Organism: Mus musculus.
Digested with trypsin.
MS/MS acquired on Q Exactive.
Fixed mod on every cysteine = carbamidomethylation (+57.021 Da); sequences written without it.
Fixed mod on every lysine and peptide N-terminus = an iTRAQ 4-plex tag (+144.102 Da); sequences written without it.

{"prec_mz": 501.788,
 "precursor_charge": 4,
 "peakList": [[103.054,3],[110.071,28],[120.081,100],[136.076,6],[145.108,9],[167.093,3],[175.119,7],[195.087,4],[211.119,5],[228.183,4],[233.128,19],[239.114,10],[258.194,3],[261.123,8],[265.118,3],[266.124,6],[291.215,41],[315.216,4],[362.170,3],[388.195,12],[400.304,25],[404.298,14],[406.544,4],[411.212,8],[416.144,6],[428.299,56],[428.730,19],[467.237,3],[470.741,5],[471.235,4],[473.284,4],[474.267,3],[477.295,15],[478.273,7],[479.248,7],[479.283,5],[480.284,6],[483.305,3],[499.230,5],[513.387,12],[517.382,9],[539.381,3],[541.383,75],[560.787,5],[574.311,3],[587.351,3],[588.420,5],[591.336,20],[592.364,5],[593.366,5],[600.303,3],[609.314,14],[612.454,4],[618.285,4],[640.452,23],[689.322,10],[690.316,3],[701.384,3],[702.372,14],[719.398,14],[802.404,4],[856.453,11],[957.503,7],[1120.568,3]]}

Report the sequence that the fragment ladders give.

Neutral precursor mass: 2003.123 Da, from m/z 501.788 at charge 4+.

The y-ion series, read from the C-terminus, with a start of 19.018 (water plus a proton):
y1 291.215: +272.197 = K(+144.10)
y2 477.295: +186.080 = W
y3 591.336: +114.041 = N
y4 719.398: +128.062 = Q
y5 856.453: +137.055 = H
y6 957.503: +101.050 = T
y7 1120.568: +163.065 = Y
Delta (MH+ - last y): 883.56 = residues not identified by this step

b ladder as read from the N-terminus, with a proton (1.007) as the base:
b1 258.194: +257.187 = L/I with the terminal +144.10
b2 315.216: +57.022 = G
b3 428.299: +113.083 = L/I
b4 541.383: +113.084 = L/I
b5 640.452: +99.069 = V

b 640.452 plus y 1120.568 differs from the neutral mass plus two protons by 244.12 = tentatively F + P, or L/I + M, order unknown

Result: LGLLV[244.12]YTHQNWK, incomplete where a mass is shown. L is written for L/I.

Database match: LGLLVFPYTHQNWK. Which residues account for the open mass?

The gap of 244.12 is FP, calculated 244.121.
The whole peptide comes to 2003.124 Da, against 2003.123 measured.

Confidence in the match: 99%
Fragment ions: immonium H 110.071, immonium F 120.081, immonium Y 136.076, whole tag 145.108, internal-TH-CO 211.119, internal-PY-CO 233.128, internal-TH 239.114, b1 258.194, internal-PY 261.123, internal-YT 265.118, internal-HQ 266.124, y1 291.215, b2 315.216, internal-PYT 362.170, a3 400.304, y8+++ 406.544, b3 428.299, y5++ 428.730, y6-NH3++ 470.741, y2 477.295, internal-PYTH 499.230, a4 513.387, b4 541.383, y7++ 560.787, y3-NH3 574.311, y3 591.336, y8-H2O++ 600.303, y8++ 609.314, a5 612.454, b5 640.452, y4-H2O 701.384, y4-NH3 702.372, y4 719.398, y5 856.453, y6 957.503, y7 1120.568